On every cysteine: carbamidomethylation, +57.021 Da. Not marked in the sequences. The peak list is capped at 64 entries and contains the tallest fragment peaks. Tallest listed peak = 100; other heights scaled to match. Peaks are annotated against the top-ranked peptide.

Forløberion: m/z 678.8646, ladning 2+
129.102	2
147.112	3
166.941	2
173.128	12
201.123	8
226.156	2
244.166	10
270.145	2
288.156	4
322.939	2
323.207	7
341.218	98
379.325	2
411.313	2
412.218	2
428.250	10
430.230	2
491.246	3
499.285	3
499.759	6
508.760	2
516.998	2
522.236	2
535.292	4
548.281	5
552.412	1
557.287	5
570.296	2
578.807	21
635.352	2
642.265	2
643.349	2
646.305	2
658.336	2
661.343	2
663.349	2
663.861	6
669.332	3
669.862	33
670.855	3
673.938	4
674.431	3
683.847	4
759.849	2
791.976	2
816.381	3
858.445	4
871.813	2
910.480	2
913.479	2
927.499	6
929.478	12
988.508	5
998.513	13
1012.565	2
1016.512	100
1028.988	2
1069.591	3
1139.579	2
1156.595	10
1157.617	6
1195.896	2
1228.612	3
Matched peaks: 147.112 is y1, 244.166 is y2, 341.218 is y3, 428.250 is y4, 499.285 is y5, 927.499 is y9, 535.292 is y11^2+, 1156.595 is y12, 578.807 is y12^2+, 635.352 is y13^2+, 201.123 is b2, 288.156 is b3, 430.230 is b5, 643.349 is b7, 858.445 is b9, 929.478 is b10, 1016.512 is b11, 508.760 is b11^2+, 557.287 is b12^2+, 129.102 is y1-H2O, 226.156 is y2-H2O, 323.207 is y3-H2O, 910.480 is y9-NH3, 1139.579 is y12-NH3, 570.296 is y12-NH3^2+, 270.145 is b3-H2O, 412.218 is b5-H2O, 499.759 is b11-H2O^2+, 548.281 is b12-H2O^2+, 173.128 is a2, 669.862 is prec-H2O^2+
Best candidate: SISAAGRSQASPPK (prob. 99%)
Modifications: none
Formula: C56H97N19O20
Theoretical neutral mass: 1355.7157 Da
Error: -0.8 ppm
Observed mass: 1355.715 Da

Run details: Recorded for this sample: run type: standard. The data were collected using HCD fragmentation. Sample: chemically synthesised peptides.